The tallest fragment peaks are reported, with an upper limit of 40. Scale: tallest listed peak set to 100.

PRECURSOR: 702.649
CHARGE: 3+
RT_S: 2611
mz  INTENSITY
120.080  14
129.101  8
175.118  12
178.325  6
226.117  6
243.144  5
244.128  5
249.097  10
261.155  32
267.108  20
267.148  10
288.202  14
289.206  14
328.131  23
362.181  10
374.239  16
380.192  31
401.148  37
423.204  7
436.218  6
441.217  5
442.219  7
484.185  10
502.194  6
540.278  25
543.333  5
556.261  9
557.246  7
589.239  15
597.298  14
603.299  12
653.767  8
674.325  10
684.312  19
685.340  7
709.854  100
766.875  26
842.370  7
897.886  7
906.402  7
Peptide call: FFQC[Trioxidation]NPQNPHWVNRDR (confidence 40%)
Marked peaks:
y11++: 709.854
y12++: 766.875
y8++: 540.278
y9++: 597.298
immonium F: 120.080
y1: 175.118
a2: 267.148
y13++: 842.370
y14++: 906.402
y14-NH3++: 897.886
b3: 423.204

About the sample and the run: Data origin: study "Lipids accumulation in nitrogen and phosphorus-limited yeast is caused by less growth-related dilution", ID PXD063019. The study covers Yarrowia lipolytica and Rhodotorula toruloides. Conditions of this sample: strain: IFO0880; material: cells; method: label-free data-dependent acquisition, Orbitrap Fusion Lumos. The digest was prepared with trypsin. Ion dissociation was performed by HCD.